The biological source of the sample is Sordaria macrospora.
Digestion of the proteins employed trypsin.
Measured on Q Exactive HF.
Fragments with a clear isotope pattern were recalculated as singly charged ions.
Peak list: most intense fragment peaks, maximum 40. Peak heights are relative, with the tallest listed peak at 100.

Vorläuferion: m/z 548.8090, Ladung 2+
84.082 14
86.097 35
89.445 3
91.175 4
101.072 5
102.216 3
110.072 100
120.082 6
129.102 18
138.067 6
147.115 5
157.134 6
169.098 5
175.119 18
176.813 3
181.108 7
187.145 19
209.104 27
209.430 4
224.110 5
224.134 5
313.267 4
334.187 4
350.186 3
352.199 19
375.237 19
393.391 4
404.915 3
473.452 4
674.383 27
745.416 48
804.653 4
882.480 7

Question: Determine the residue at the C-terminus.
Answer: R, that is, arginine.

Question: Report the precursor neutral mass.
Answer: The neutral mass is 1095.603 Da, from (m/z − 1.00728) × 2.

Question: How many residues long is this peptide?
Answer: It contains 10 residues.

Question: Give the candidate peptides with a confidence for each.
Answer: TLHAAIDTVR
Estimated probability: 0.99
Also possible: nothing close

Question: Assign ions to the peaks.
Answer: 86.097: imm L/I, 110.072: imm H, 175.119: y1, 181.108: int HA-CO, 187.145: a2, 209.104: int HA, 334.187: b3-H2O, 352.199: b3, 375.237: y3, 674.383: y6, 745.416: y7, 882.480: y8

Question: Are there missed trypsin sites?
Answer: The peptide contains none.

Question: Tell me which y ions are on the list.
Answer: y1, y3, y6, y7 and y8.

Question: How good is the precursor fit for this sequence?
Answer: Taking 548.8091 as the calculated m/z, the error equals -0.2 ppm.